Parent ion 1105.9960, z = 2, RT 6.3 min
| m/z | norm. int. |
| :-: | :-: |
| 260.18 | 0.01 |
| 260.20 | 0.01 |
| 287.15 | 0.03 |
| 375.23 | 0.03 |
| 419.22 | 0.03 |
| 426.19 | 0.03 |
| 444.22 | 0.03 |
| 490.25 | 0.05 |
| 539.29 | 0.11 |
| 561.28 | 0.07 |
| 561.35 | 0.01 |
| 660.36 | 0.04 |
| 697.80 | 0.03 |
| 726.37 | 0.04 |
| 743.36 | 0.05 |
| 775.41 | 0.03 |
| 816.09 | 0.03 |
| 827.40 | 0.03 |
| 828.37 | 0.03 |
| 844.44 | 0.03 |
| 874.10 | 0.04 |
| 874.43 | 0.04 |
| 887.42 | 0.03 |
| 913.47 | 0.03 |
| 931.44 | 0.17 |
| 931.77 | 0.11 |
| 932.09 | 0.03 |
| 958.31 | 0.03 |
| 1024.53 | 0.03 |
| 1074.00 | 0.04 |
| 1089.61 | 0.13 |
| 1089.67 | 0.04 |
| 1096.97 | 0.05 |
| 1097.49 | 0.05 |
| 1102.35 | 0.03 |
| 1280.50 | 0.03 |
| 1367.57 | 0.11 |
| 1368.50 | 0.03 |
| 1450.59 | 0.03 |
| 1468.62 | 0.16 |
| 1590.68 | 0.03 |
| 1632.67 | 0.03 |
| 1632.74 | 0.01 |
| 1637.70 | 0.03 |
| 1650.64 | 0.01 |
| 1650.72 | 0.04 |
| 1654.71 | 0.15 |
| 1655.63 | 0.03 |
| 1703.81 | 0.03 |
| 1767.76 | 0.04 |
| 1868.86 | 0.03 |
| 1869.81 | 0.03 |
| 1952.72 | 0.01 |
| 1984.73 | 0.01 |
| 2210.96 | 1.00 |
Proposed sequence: DNLTLWTSDM(ox)QDDVADDIK
Chance of being right: 99%
Alternatives: -
Modifications: oxidation on M10
Elemental formula: C92H143N23O38S
Precursor mass error: +4.0 ppm
Intensity explained: 39%
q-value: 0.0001
Ion assignments: {"260.20": "y2", "375.23": "y3", "490.25": "y4", "561.28": "y5", "660.36": "y6", "1367.57": "y12", "1468.62": "y13", "1654.71": "y14", "1767.76": "y15", "444.22": "b4", "743.36": "b6", "931.44": "b8", "1650.72": "b14", "1450.59": "y13-H2O", "539.29": "b5-H2O", "827.40": "b7-NH3", "1632.67": "b14-H2O", "1074.00": "parent-CH4SO++", "1096.97": "parent-H2O++", "1097.49": "parent-NH3++"}

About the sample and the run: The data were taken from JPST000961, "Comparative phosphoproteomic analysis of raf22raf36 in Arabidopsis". Derived from Arabidopsis thaliana. The protease used was trypsin. Spectra from TripleTOF 5600.